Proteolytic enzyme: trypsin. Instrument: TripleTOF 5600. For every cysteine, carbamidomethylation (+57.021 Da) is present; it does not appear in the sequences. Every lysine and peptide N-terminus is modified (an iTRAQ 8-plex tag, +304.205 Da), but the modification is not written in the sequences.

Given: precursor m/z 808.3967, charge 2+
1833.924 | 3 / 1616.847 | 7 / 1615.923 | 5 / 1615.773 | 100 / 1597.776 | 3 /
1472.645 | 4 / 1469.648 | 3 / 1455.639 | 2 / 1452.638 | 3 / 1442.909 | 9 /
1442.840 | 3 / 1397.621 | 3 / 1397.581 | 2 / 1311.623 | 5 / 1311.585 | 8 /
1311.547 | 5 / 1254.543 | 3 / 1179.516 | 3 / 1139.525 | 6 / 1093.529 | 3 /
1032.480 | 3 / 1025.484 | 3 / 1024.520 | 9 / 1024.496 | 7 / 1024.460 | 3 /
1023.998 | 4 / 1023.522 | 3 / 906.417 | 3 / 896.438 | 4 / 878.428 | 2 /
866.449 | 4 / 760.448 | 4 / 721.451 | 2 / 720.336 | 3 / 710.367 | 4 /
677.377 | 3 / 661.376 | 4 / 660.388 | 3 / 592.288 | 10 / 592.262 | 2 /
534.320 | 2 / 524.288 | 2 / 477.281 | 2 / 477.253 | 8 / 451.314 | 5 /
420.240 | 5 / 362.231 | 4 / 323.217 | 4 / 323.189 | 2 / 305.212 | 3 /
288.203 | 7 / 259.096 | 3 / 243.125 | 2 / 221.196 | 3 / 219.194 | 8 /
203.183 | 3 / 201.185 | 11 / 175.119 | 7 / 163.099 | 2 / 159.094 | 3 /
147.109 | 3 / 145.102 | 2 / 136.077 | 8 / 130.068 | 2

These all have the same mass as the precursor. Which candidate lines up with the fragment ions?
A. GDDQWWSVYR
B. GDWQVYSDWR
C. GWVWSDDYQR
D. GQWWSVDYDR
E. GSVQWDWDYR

Candidate A.

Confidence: 0.99
Fragment ions: 136.077 -> immonium Y, 159.094 -> immonium W, 175.119 -> y1, 305.212 -> intact tag, 362.231 -> b1, 477.253 -> b2, 524.288 -> y4, 592.288 -> b3, 710.367 -> y5, 720.336 -> b4, 878.428 -> y6-H2O, 896.438 -> y6, 906.417 -> b5, 1024.496 -> y7, 1139.525 -> y8, 1179.516 -> b7, 1254.543 -> y9, 1615.773 -> parent